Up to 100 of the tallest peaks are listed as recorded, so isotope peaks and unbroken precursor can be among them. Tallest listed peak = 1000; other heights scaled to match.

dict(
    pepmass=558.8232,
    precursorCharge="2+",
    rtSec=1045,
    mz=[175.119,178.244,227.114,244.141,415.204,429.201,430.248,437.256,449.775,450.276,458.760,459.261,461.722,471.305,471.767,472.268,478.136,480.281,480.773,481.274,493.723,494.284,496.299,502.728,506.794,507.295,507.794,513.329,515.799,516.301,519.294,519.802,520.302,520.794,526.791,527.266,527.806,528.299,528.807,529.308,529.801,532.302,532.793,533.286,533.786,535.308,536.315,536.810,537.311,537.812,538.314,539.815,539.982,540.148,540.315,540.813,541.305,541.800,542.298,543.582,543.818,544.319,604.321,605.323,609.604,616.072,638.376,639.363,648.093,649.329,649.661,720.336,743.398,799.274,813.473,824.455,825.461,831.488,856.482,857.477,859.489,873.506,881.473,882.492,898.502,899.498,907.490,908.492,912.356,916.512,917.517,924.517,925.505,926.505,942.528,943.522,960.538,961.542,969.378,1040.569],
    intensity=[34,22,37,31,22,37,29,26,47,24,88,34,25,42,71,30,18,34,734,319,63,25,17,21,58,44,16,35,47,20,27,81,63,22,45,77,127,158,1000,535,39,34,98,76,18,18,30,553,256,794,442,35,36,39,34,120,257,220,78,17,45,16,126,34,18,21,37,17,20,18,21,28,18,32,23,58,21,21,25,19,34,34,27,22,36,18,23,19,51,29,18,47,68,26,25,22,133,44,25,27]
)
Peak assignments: {"175.119": "y1", "533.286": "y4", "604.321": "y5", "873.506": "y7", "437.256": "y7 2+", "244.141": "b2", "513.329": "b4", "942.528": "b8", "471.767": "b8 2+", "743.398": "y6-NH3", "856.482": "y7-NH3", "506.794": "y8-NH3 2+", "227.114": "b2-NH3", "496.299": "b4-NH3", "638.376": "b6-NH3", "824.455": "b7-NH3", "924.517": "b8-H2O", "925.505": "b8-NH3", "472.268": "b8 2+ isotope", "507.295": "y8-NH3 2+ isotope", "507.794": "y8-NH3 2+ 2nd isotope", "605.323": "y5 isotope", "825.461": "b7-NH3 isotope", "926.505": "b8-NH3 isotope"}
Top hit: SRIRAAWTR - very likely, 90%
PTMs: none | Monoisotopic mass: 1115.6312 Da | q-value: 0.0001 | Source protein: Nidogen-1 (NID1, P14543) | Location: 6-14 | Neutral mass: 1115.632 Da | Order not fixed by the main ion series: S1-R2, I3-R4, A6-T8

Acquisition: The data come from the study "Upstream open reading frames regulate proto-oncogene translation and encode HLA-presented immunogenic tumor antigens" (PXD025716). Sample source (organism): Homo sapiens. Conditions of this sample: material: CD34-enriched hematopoietic progenitor cells from mobilized blood; clinical group: benign (no hematological malignancy); extract: HLA class I peptides (W6/32 immunoaffinity); method: nano-LC-MS/MS, Orbitrap Fusion Lumos, CID, positive. Measurement was carried out with no protease digestion. Frag. method: CID.